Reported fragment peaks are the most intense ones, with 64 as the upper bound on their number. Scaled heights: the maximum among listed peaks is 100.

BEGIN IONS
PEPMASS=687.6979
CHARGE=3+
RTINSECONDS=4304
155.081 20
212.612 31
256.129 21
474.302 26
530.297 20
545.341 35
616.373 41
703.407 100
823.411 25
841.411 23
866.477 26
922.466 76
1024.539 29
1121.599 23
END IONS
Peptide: VSAPHTFTVPGTYSAAVTVR [0.90]
Formula: C93H145N25O28 | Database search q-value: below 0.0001 | Neutral mass: 2060.072 Da
Ions assigned:
703.407,y7
922.466,b9-18
616.373,y6
545.341,y5
1024.539,y10
474.302,y4
866.477,y8
823.411,b8-18
1121.599,y11
841.411,b8
256.129,internal-SAP
155.081,internal-PG

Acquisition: This one is from Microbacterium sp. Conditions of this sample: strain: Viu2A. Digestion was done with trypsin. Instrument: Q Exactive HF.